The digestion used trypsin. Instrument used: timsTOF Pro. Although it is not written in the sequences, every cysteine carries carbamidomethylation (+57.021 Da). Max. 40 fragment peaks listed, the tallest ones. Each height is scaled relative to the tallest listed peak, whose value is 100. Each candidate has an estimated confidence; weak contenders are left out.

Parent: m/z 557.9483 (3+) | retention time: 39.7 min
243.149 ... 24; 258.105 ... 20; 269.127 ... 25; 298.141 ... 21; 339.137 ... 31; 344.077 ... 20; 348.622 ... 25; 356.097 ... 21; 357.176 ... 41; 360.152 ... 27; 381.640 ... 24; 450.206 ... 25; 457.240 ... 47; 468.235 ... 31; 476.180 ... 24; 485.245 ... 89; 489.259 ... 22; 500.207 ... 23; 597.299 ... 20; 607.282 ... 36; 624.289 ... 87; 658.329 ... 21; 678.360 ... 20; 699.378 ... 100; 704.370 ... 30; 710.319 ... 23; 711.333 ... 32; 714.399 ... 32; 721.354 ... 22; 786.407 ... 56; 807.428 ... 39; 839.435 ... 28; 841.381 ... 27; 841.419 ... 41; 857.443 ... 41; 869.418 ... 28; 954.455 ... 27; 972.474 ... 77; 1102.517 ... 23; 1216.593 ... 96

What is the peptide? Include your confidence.
VEQVPFDASTLHSNK
Chance of being right: 99%

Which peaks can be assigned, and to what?
699.378	y6
1216.593	y11
485.245	y4
972.474	y9
786.407	y7
357.176	b3
857.443	y8
839.435	y8-H2O
954.455	y9-H2O
360.152	internal PFD
1102.517	y10-NH3
658.329	y12^2
258.105	internal EQ

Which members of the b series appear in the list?
b3.

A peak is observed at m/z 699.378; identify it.
The peak at m/z 699.378 is y6: the last 6 residues (TLHSNK), charge 1+.